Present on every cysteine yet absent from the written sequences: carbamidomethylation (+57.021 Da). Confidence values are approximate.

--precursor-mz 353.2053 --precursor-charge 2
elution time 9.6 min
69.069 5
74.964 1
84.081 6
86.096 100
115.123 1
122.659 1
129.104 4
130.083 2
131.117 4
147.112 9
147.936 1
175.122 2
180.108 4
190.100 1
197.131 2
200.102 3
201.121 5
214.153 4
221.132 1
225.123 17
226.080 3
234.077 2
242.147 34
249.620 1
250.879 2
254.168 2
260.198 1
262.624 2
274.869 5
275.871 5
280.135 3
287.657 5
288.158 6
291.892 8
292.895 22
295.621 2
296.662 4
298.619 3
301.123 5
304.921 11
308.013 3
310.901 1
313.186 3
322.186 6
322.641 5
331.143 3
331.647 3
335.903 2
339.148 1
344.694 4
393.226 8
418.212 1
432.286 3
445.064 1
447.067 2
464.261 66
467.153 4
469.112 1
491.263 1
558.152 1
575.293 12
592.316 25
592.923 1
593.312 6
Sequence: VAAAFAR (prob. 0.60)
Precursor neutral mass: 704.396 Da
Marked peaks:
mz,ion
464.261,y4
242.147,b3
393.226,y3
214.153,a3
344.694,precursor-NH3 2+
313.186,b4
175.122,y1

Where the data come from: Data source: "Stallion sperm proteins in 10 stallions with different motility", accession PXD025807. The specimen is from Equus caballus. Recorded for this sample: material: spermatozoa; method: reversed-phase UHPLC, positive ESI, Q-TOF, auto MS/MS, label-free. Proteins were digested with trypsin. The method of fragmentation was CID.